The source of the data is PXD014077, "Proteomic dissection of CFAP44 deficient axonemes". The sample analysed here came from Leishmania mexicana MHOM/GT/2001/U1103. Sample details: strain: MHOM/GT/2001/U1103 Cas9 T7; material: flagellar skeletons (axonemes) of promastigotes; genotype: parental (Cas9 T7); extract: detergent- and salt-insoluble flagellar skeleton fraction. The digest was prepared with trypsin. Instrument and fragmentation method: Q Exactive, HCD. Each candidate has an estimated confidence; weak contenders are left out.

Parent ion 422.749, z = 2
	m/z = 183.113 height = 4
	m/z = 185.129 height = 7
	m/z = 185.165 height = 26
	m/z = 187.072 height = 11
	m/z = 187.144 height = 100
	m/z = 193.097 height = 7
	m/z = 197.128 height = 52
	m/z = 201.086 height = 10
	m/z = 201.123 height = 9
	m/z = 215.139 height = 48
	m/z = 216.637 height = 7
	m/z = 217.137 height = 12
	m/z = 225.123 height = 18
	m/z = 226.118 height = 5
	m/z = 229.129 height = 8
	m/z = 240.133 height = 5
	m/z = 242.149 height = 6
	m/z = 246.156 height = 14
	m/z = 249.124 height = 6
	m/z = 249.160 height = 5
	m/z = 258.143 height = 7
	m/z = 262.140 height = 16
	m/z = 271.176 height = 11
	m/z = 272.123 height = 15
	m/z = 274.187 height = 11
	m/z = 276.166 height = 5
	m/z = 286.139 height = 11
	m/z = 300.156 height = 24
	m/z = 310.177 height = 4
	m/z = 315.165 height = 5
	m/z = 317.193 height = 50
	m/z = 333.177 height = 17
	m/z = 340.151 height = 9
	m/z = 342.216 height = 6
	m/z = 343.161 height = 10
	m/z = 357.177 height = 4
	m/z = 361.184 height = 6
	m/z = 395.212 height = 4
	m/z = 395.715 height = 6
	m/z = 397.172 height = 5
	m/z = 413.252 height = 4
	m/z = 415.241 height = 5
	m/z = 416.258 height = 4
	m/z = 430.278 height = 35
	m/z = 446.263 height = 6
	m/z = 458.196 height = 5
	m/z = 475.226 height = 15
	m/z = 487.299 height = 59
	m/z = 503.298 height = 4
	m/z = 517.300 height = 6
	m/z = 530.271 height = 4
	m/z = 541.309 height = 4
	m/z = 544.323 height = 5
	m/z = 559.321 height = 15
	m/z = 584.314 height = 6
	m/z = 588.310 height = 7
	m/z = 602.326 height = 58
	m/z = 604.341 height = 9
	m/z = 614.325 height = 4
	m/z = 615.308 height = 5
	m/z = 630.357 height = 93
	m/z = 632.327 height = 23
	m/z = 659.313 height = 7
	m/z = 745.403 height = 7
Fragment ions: a2 187.144, b2-H2O 197.128, b2 215.139, y2-NH3 271.176, int AEA 272.123, y3-NH3 342.216, int AEAA 343.161, y4-NH3 413.252, y4 430.278, y5-H2O 541.309, y5 559.321, y6 630.357
Likeliest peptide: TIAEAALR (confidence 0.90)
Molecular formula: C36H65N11O12
Calculated mass: 843.4814 Da
Intensity explained: 40%
Bonds covered: 3 of 7
Source protein: Dynein heavy chain (LMXM_36_0950, E9ASL5)
Position in protein: 226-233
Species: Leishmania mexicana